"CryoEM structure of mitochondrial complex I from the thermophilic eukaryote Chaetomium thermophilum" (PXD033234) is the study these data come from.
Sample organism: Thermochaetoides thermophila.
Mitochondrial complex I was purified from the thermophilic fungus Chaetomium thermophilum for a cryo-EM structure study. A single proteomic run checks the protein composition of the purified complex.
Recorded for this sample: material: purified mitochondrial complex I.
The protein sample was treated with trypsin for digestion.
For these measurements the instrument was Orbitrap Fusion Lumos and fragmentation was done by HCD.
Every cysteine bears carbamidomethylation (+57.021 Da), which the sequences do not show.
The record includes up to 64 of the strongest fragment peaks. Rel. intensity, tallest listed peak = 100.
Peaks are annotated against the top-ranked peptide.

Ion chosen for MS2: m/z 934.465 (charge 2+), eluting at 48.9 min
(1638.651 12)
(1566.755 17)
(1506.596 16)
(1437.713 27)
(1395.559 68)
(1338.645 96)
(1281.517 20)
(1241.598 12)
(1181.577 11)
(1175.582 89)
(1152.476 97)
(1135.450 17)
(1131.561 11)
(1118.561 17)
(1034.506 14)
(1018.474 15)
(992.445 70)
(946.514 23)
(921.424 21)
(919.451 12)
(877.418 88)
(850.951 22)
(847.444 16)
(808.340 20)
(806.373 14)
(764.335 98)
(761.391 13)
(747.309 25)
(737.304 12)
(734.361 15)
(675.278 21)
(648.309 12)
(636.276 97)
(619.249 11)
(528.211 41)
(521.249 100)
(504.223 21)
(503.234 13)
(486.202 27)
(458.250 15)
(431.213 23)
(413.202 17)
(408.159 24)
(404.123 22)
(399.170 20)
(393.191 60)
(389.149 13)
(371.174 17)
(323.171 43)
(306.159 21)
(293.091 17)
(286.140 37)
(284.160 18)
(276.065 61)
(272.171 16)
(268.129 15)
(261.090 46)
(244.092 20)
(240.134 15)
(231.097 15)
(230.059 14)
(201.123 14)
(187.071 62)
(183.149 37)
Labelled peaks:
mz,ion
272.171,y2
458.250,y3
734.361,y5
847.444,y6
946.514,y7
1118.561,y9
1175.582,y10
1338.645,y11
1437.713,y12
1566.755,y13
201.123,b2
431.213,b4
284.160,b3-H2O
413.202,b4-H2O
Call: VTTEVYGGDVLFEWPR
P(correct): 99%
Modified residues: none | Backbone bonds with an ion: 11 of 15 | Protein's organism: Chaetomium thermophilum | Residues whose order the peaks leave open: V1-T2, G8-D9, F12-E13, P15-R16